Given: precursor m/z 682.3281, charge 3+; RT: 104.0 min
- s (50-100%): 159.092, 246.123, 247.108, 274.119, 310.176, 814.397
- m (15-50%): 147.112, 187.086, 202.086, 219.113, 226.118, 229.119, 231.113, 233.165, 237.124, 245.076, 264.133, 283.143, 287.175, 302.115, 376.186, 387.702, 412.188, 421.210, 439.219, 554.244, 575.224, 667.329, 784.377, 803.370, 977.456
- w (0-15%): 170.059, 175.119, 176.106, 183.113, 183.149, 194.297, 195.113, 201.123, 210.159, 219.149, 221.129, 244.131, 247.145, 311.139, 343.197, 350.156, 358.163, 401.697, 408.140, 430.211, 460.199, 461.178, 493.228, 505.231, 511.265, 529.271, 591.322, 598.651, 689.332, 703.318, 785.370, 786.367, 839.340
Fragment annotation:
ion	m/z
y1	147.112
y2	310.176
y3	439.219
y4	554.244
y5	667.329
y6	814.397
y7	977.456
y3-H2O	421.210
b2-H2O	274.119
b3-H2O	460.199
b3-NH3	461.178
b4-H2O	575.224
b5-H2O	703.318
b6-NH3	803.370
b6-H2O++	401.697
a2	264.133
int(LD-CO)	201.123
int(VF-CO)	219.149
int(LD)	229.119
int(DK)	244.131
int(DE)	245.076
int(VF)	247.145
int(YF-CO)	283.143
int(WD)	302.115
int(YF)	311.139
int(DKV)	343.197
int(LDE)	358.163
int(FLD)	376.186
int(DEY)	408.140
int(FTY)	412.188
int(WDK)	430.211
int(FLDE)	505.231
imm(W)	159.092
Candidate: QYWDKVFTYFLDEYK
Chance of being right: 99%
Mods: none; Formula: C101H133N19O27; Theoretical neutral mass: 2043.9618 Da; Matched intensity: 63%; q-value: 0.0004; From protein: tRNA-specific 2-thiouridylase MnmA (trmU, A0A0B6AQL2); Residues: 79-93; Protein's organism: Priestia megaterium; Residues whose order the peaks leave open: Q1-T8

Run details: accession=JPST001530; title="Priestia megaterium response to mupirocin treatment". Species: Priestia megaterium NBRC 15308 = ATCC 14581. Sample details: strain: NBRC 15308 (ATCC 14581). The proteins underwent trypsin digestion. Acquired on Q Exactive.